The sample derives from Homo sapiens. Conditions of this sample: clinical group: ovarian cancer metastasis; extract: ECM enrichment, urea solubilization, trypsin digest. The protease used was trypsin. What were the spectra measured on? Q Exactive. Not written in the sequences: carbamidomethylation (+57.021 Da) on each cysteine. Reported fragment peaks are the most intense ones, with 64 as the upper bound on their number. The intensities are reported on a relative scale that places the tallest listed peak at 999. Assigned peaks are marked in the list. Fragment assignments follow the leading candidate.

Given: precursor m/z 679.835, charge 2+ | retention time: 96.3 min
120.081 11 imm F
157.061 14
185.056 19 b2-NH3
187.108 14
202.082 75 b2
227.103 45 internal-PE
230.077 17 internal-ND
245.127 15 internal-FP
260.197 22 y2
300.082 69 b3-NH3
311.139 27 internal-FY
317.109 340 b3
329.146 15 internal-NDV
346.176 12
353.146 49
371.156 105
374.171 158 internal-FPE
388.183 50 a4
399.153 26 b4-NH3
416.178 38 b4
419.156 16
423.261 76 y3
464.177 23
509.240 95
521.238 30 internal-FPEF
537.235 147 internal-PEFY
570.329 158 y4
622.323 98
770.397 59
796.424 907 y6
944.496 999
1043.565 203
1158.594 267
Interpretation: SNDVFPEFYLK
Est. probability: 99%
Monoisotopic mass: 1357.6554 Da; Intensity explained: 53%; Bonds covered: 7 of 10; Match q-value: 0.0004; Taxon: Homo sapiens; Specificity: one end was not made by the enzyme; Order not fixed by the main ion series: S1-N2, P6-E7, L10-K11